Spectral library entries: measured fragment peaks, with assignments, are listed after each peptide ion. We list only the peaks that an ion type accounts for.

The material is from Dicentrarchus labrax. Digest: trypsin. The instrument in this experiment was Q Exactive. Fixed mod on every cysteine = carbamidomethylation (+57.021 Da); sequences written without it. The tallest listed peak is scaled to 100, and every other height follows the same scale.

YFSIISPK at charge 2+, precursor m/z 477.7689
m/z: 86.097 | I: 100 "imm L/I"
m/z: 136.076 | I: 86 "imm Y"
m/z: 120.081 | I: 68 "imm F"
m/z: 70.066 | I: 41 "imm P"
m/z: 283.144 | I: 39 "a2"
m/z: 244.165 | I: 30 "y2"
m/z: 644.396 | I: 19 "y6"
m/z: 129.102 | I: 16 "y1-18"
m/z: 331.197 | I: 14 "y3"
m/z: 84.081 | I: 13 "imm K-17"
m/z: 147.113 | I: 12 "y1"
m/z: 201.123 | I: 12 "int. SI"
m/z: 173.128 | I: 7 "int. SI-28"
m/z: 130.086 | I: 6 "y1-17"
m/z: 311.138 | I: 6 "b2"
m/z: 226.155 | I: 6 "y2-18"
Chance of being right: 95%

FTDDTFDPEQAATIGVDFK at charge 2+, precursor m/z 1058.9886
m/z: 1275.658 | I: 100 "y12"
m/z: 565.298 | I: 64 "y5"
m/z: 294.181 | I: 39 "y2"
m/z: 409.209 | I: 32 "y3"
m/z: 249.124 | I: 30 "b2"
m/z: 332.108 | I: 29 "int. TDD"
m/z: 479.177 | I: 28 "b4"
m/z: 779.428 | I: 28 "y7"
m/z: 1390.691 | I: 27 "y13"
m/z: 221.128 | I: 26 "a2"
m/z: 355.161 | I: 26 "int. PEQ"
m/z: 314.098 | I: 24 "int. TDD-18"
m/z: 850.466 | I: 23 "y8"
m/z: 678.383 | I: 22 "y6"
m/z: 346.139 | I: 20 "b3-18"
m/z: 217.082 | I: 19 "int. TD"
m/z: 921.504 | I: 19 "y9"
m/z: 580.226 | I: 18 "b5"
m/z: 562.216 | I: 16 "b5-18"
m/z: 364.151 | I: 16 "b3"
m/z: 231.113 | I: 15 "b2-18"
m/z: 824.314 | I: 14 "b7-18"
m/z: 1049.565 | I: 14 "y10"
m/z: 461.167 | I: 13 "b4-18"
m/z: 497.237 | I: 13 "int. PEQAA"
m/z: 1537.756 | I: 12 "y14"
m/z: 147.113 | I: 11 "y1"
m/z: 272.124 | I: 10 "int. GVD"
m/z: 227.103 | I: 10 "int. PE"
m/z: 426.198 | I: 9 "int. PEQA"
Chance of being right: 99%